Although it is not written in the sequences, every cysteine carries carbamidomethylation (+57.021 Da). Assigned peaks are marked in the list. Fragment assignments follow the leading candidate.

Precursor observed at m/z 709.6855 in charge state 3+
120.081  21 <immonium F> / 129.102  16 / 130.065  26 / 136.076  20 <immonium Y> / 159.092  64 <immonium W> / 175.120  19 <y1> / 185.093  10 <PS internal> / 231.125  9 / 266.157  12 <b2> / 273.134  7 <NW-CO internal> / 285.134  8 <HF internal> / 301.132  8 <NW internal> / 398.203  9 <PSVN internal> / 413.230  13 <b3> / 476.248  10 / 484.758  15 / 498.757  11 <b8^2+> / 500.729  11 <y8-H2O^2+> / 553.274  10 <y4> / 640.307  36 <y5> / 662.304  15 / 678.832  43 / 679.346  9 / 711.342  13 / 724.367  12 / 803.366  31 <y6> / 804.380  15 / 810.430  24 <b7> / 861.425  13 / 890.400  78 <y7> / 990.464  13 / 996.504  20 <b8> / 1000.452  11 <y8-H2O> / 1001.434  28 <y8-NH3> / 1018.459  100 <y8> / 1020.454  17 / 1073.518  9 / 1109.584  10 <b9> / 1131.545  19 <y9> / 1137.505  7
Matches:
* KHFPSVNWLQSYSNYTR - confident, 99%
PTMs: none
Chemical formula: C98H139N27O27
Calculated monoisotopic mass: 2126.0334 Da
Matched intensity: 71%
Cleavages seen: 10 of 16
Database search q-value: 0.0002
Measured neutral mass: 2126.035 Da

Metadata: Peptides were produced with trypsin as the protease. Recorded on Q Exactive HF.